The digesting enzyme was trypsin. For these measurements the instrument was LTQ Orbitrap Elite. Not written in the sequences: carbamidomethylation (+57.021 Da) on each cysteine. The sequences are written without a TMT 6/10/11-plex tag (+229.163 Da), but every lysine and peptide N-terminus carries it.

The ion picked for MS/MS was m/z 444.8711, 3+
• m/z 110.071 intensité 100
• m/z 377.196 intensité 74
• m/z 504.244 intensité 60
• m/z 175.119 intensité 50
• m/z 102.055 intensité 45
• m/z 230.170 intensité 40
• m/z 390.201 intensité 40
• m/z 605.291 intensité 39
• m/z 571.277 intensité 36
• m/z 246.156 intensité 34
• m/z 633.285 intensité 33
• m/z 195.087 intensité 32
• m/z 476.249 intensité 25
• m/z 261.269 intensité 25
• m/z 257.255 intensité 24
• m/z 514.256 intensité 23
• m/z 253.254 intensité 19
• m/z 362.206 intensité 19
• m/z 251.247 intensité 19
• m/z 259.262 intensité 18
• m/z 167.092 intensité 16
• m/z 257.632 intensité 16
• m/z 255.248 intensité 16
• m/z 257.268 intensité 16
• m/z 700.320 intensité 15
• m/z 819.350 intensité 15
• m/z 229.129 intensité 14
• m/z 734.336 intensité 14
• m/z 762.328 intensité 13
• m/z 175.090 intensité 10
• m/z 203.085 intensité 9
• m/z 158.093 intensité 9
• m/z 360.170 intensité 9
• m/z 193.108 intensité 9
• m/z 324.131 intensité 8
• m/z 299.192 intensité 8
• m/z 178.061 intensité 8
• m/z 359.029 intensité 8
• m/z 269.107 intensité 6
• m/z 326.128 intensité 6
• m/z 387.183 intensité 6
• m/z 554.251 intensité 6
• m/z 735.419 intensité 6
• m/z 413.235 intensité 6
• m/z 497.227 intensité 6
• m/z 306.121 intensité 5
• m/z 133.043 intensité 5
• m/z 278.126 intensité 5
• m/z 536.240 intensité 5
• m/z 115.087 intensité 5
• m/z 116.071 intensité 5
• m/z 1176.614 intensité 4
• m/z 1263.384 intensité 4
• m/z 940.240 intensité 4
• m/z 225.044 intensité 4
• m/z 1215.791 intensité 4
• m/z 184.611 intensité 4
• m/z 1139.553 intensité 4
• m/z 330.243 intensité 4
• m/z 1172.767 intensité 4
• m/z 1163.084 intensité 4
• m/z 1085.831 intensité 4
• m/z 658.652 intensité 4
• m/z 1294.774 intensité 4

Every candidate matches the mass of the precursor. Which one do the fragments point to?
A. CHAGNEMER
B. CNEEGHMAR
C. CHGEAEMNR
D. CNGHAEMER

Choose B, CNEEGHMAR. Matching b and y ions: 2 for A, 12 for B, 2 for C and 3 for D.

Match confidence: confident
Labelled peaks:
- y1 +R, 175.12
- y2 +A, 246.16
- y3 +M, 377.20
- y4 +H, 514.26
- y4++, 257.63
- y5 +G, 571.28
- y6 +E, 700.32
- b1 +C, 390.20
- b2 +N, 504.24
- b3 +E, 633.29
- b4 +E, 762.33
- b5 +G, 819.35
- y1-NH3, 158.09
- y2-NH3, 229.13
- y3-NH3, 360.17
- y4-NH3, 497.23
- y5-NH3, 554.25
- a1, 362.21
- a2, 476.25
- a3, 605.29
- a4, 734.34
- int GH-CO, 167.09
- int MA-CO, 175.09
- int GH, 195.09
- int MA, 203.09
- int HM, 269.11
- int EGH-H2O, 306.12
- int EGH, 324.13
- int GHM, 326.13
- imm E, 102.06
- imm H, 110.07
- imm C(cam), 133.04
- whole tag, 230.17